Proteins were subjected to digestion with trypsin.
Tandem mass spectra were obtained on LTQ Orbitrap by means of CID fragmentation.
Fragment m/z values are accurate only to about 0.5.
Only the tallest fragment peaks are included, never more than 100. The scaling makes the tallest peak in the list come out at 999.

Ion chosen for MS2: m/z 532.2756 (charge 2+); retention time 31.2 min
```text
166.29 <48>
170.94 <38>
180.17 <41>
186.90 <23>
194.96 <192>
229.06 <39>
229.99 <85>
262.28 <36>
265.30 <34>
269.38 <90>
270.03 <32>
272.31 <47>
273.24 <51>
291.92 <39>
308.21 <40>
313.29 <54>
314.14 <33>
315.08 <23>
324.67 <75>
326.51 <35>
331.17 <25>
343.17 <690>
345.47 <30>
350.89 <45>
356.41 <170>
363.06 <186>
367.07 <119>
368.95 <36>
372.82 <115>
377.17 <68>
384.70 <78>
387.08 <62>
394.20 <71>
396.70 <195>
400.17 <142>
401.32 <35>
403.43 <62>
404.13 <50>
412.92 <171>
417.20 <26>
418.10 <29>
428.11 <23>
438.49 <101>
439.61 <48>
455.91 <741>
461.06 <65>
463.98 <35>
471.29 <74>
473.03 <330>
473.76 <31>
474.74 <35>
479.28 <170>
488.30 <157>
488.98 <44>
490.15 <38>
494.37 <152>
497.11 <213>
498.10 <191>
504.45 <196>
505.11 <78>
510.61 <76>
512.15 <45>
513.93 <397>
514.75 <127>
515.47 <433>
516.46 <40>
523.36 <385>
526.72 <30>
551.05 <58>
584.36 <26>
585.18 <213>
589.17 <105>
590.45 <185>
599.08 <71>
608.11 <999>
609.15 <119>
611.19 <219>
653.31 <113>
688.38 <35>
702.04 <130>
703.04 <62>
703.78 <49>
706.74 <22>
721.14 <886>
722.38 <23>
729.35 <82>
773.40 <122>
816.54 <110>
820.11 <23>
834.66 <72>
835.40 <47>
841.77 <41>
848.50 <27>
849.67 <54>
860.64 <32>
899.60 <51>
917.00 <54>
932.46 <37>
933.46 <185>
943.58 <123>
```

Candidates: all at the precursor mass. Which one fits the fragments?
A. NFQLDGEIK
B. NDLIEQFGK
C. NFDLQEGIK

B; NDLIEQFGK. Matched b and y ion counts: 3 for A, 12 for B and 5 for C.

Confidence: 99%
Peak labels: 229.99 = b2, 343.17 = b3, 455.91 = b4, 479.28 = y4, 523.36 = precursor-H2O++, 585.18 = b5, 608.11 = y5, 609.15 = y5 13C, 721.14 = y6